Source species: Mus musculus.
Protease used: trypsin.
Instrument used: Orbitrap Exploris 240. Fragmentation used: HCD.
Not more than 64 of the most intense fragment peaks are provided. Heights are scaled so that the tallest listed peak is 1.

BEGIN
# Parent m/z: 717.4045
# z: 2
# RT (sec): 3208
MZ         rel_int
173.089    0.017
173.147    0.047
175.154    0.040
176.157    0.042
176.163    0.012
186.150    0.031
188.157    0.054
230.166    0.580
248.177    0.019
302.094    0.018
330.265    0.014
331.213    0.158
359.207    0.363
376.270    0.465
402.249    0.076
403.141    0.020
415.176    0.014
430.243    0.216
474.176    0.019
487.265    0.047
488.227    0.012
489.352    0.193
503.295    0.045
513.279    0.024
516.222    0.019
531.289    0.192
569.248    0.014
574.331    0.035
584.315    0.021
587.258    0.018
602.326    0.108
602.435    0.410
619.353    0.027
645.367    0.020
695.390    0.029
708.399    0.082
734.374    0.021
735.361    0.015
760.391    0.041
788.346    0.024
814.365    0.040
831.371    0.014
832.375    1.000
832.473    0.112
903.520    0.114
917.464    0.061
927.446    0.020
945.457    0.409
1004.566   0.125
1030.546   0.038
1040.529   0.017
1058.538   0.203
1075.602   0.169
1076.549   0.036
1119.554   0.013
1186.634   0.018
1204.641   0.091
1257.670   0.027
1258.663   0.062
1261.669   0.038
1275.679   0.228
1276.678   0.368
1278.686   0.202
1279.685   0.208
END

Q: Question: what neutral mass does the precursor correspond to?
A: The neutral mass is 1432.794 Da, from (m/z − 1.00728) × 2.

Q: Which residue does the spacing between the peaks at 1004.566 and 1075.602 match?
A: The gap equals 71.036 and corresponds to alanine (A), which has a residue mass of 71.037.

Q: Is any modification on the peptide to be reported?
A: Yep: a TMT 6/10/11-plex tag on the N-terminus and a TMT 6/10/11-plex tag on K9.

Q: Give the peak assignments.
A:
- 376.270: y1+
- 489.352: y2+
- 602.435: y3+
- 903.520: y6+
- 1004.566: y7+
- 1075.602: y8+
- 359.207: b1+
- 430.243: b2+
- 531.289: b3+
- 602.326: b4+
- 832.375: b6+
- 945.457: b7+
- 1058.538: b8+
- 513.279: b3-H2O+
- 584.315: b4-H2O+
- 814.365: b6-H2O+
- 927.446: b7-H2O+
- 1040.529: b8-H2O+
- 331.213: a1+
- 402.249: a2+
- 503.295: a3+
- 574.331: a4+
- 917.464: a7+
- 1030.546: a8+
- 708.399: precursor-H2O++
- 173.089: internal AT
- 302.094: internal ADD
- 403.141: internal TADD
- 415.176: internal ADDL
- 230.166: intact tag

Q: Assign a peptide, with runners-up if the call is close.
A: [TMT6plex]-EATADDLIK[TMT6plex] 99%

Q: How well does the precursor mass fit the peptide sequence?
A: The m/z calculates to 717.4162, so the error is -16.3 ppm.

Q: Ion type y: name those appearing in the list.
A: y1, y2, y3, y6, y7 and y8.